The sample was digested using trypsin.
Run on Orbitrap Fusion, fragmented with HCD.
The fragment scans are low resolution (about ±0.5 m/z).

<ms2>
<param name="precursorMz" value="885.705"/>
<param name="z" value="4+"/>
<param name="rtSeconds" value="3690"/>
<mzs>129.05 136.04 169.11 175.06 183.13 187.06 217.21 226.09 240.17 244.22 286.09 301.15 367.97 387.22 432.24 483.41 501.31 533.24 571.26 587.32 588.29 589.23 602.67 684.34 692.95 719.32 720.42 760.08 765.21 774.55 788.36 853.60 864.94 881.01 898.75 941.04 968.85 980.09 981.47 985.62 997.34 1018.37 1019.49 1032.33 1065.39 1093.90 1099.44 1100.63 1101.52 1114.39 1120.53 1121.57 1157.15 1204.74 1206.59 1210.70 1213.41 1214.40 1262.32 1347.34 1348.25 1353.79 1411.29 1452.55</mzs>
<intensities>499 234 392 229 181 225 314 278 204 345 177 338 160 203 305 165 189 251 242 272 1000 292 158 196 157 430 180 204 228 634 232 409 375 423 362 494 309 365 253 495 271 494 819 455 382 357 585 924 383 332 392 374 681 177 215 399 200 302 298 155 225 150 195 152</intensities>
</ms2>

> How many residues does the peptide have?
32 amino acid residues.

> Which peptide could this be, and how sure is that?
LMDKVENGNIILHTNRTLEEVTGDQMGVTGVR
Certainty: 0.99

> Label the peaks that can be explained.
175.06  y1
217.21  a2
432.24  y4
501.31  b9++
571.26  y6-NH3
587.32  b5
588.29  y6
589.23  y6 isotope
719.32  y7
720.42  y7 isotope
774.55  b20+++
898.75  b24+++
981.47  y18++
1018.37  y28+++
1019.49  y10
1032.33  b18++ or y19++
1099.44  y30+++
1100.63  y20++
1114.39  b10
1120.53  y11
1157.15  y21++
1204.74  y22-H2O++
1210.70  b21++
1213.41  y22++
1347.34  b24++
1411.29  b25++

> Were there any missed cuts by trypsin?
The enzyme failed to cut after K4 and R16, giving a count of 2.

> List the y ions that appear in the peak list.
y1, y4, y6, y7, y10, y11, y18, y20, y21, y22, y28 and y30.